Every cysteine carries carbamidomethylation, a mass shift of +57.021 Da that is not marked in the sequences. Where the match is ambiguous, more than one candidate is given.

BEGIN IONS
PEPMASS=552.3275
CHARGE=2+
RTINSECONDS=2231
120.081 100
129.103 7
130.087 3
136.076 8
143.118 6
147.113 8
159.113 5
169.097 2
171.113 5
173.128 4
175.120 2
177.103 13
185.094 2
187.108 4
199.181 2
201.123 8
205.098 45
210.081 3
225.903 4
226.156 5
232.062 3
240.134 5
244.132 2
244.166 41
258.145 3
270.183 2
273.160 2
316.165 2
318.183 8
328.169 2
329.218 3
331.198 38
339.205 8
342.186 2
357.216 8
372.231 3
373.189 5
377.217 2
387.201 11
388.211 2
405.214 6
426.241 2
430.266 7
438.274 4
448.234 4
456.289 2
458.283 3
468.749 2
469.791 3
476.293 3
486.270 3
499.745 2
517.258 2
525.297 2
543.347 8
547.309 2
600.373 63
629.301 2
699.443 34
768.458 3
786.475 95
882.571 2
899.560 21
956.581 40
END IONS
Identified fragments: 147.113 [y1 +K], 244.166 [y2 +P], 331.198 [y3 +S], 430.266 [y4 +V], 543.347 [y5 +L], 600.373 [y6 +G], 699.443 [y7 +V], 786.475 [y8 +S], 899.560 [y9 +L], 956.581 [y10 +G], 205.098 [b2 +FG], 318.183 [b3 +L], 405.214 [b4 +S], 129.103 [y1-H2O], 130.087 [y1-NH3], 226.156 [y2-H2O], 768.458 [y8-H2O], 469.791 [y10-H2O^2], 387.201 [b4-H2O], 486.270 [b5-H2O], 177.103 [a2], 377.217 [a4], 143.118 [int(GL-CO)], 159.113 [int(SV-CO)], 169.097 [int(SV-H2O)], 171.113 [int(GL)], 173.128 [int(LS-CO)], 185.094 [int(SP)], 187.108 [int(SV)], 201.123 [int(LS)], 240.134 [int(GLS-H2O)], 258.145 [int(GLS)], 270.183 [int(VGL)], 357.216 [int(GLSV)], 120.081 [imm. F]
Potential peptides: {"FGLSVGLVSPK": 0.99}
Modifications: none | Elemental formula: C52H86N12O14 | Calculated monoisotopic mass: 1102.6386 Da | Error: +1.6 ppm | Intensity explained: 88% | Backbone bonds with an ion: 10 of 10 | Measured neutral mass: 1102.640 Da | Residues whose order the peaks leave open: none

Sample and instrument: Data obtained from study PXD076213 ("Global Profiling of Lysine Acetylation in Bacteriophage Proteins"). Proteolysis was carried out with trypsin. Measured on Q Exactive HF (HCD).